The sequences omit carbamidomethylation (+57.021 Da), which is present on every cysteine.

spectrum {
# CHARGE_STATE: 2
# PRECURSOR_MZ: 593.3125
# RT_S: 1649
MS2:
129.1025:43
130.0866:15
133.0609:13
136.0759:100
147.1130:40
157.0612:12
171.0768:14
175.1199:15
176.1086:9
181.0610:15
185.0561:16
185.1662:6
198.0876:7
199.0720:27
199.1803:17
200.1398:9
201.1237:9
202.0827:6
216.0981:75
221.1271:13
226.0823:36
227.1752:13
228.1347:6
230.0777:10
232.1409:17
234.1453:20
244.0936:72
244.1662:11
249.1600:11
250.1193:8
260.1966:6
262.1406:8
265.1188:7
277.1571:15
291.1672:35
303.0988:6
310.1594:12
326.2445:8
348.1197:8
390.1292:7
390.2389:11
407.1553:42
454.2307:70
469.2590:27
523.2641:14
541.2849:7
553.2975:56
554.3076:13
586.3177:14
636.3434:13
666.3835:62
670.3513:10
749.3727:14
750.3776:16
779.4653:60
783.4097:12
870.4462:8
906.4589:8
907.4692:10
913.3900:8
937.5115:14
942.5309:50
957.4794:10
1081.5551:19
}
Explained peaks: y1 +K = 147.1130; y2 +S = 234.1453; y3 +G = 291.1672; y4 +Y = 454.2307; y5 +V = 553.2975; y6 +I = 666.3835; y7 +L = 779.4653; y7 2+ = 390.2389; y8 +Y = 942.5309; b2 +NE = 244.0936; b3 +Y = 407.1553; y1-H2O = 129.1025; y1-NH3 = 130.0866; b2-H2O = 226.0823; b3-NH3 = 390.1292; a2 = 216.0981; int. LI-CO = 199.1803; int. LI = 227.1752; int. YL-CO = 249.1600; int. YL = 277.1571; int. LIV = 326.2445; imm(Y) = 136.0759
Likeliest peptide: NEYLIVYGSK
Reliability: very strong
Elemental formula: C55H84N12O17
Intensity explained: 64%
Order not fixed by the main ion series: N1-E2
Probable second peptide in the scan: DNSSFIFSNR (2+), giving y1 = 175.1199; b2 = 230.0777; y4 = 523.2641; y5 = 636.3434; y7 = 870.4462; y8 = 957.4794

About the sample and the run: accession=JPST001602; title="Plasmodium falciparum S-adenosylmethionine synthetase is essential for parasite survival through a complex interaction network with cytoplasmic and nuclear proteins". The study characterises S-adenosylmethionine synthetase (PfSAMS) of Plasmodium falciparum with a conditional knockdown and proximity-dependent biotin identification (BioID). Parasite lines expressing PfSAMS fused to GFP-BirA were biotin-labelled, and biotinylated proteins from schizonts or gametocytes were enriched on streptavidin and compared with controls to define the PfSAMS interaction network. The sample was digested using trypsin. Fragmentation = HCD.